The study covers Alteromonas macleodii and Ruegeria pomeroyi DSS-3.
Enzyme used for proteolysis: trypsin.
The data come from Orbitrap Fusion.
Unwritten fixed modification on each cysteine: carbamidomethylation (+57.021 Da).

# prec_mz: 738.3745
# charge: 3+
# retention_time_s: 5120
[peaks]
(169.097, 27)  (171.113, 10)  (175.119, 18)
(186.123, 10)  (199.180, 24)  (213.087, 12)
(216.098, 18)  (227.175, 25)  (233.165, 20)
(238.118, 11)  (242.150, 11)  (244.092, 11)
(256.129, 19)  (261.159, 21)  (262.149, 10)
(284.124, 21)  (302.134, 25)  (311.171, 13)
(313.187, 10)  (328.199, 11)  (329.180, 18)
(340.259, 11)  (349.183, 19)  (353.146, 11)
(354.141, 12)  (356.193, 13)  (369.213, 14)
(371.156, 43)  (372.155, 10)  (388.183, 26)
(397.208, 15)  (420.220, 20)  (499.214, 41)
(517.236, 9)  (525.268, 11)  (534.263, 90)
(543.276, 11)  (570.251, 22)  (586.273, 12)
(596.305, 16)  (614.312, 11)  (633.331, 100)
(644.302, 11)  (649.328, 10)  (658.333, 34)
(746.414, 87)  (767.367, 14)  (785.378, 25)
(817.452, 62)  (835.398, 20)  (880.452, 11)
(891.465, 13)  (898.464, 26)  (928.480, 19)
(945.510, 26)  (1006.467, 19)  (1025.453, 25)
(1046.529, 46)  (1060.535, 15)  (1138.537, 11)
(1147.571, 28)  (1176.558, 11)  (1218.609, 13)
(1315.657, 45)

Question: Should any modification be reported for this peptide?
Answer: None to report.

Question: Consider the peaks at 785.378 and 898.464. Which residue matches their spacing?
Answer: The gap equals 113.086 and corresponds to leucine or isoleucine (L/I), which has a residue mass of 113.084.

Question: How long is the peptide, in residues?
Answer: A total of 23 residues.

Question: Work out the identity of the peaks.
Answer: internal-PA (169.097), internal-GI (171.113), y1 (175.119), b2-H2O (213.087), internal-DQ-CO (216.098), internal-PAS-H2O (238.118), internal-LQ (242.150), internal-DQ (244.092), internal-PAS (256.129), y2 (262.149), b3-H2O (284.124), b3 (302.134), internal-ALQ (313.187), y3 (349.183), internal-IPAS (369.213), internal-PASD (371.156), b4-H2O (397.208), y4 (420.220), internal-PASDQ (499.214), y5-NH3 (517.236), b5-H2O (525.268), y5 (534.263), b5 (543.276), internal-PASDQA (570.251), b6-H2O (596.305), b6 (614.312), y6 (633.331), y13-H2O++ (649.328), y13++ (658.333), y7 (746.414), b9-H2O (767.367), b9 (785.378), y8 (817.452), b10-H2O (880.452), b10 (898.464), y9-NH3 (928.480), y9 (945.510), y10 (1060.535), y11 (1147.571), y12 (1218.609), y13 (1315.657)

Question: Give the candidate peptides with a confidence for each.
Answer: ETALQAGGGIPASDQALVNASSR [0.99]

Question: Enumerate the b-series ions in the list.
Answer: b3, b5, b6, b9 and b10.

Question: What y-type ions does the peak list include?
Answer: y1, y2, y3, y4, y5, y6, y7, y8, y9, y10, y11, y12 and y13.